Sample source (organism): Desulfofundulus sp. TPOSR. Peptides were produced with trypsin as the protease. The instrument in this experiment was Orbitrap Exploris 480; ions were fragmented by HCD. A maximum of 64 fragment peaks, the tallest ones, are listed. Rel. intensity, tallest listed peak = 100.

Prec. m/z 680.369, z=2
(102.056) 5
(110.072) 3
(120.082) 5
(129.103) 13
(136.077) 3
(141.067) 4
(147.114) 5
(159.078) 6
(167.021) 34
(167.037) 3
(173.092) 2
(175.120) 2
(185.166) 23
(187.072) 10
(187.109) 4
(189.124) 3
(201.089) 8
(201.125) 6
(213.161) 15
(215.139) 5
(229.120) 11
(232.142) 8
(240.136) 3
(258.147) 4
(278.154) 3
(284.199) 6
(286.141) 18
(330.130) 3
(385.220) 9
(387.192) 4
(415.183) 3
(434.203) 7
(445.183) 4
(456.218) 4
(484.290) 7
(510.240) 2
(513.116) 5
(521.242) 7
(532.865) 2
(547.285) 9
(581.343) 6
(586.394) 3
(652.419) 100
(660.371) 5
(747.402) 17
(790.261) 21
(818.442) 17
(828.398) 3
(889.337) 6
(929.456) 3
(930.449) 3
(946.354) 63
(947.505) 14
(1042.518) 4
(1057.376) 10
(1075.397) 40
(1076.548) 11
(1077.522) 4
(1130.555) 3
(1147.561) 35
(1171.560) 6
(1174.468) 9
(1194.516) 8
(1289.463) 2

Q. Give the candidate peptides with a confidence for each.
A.
1. LVAEEASLISDGR (0.90)

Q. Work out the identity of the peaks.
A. imm. E = 102.056, y1 = 175.120, a2 = 185.166, b2 = 213.161, y2 = 232.142, b3 = 284.199, AEE internal = 330.130, y4 = 434.203, y5 = 547.285, y6 = 660.371, y7 = 747.402, y8 = 818.442, y9-NH3 = 930.449, y11 = 1147.561

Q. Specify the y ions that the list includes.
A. y1, y2, y4, y5, y6, y7, y8 and y11.

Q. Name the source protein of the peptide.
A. Phage-shock protein (SAMN02745219_00697, A0A1M6CIX0, Desulfofundulus thermosubterraneus), residues 109 to 121.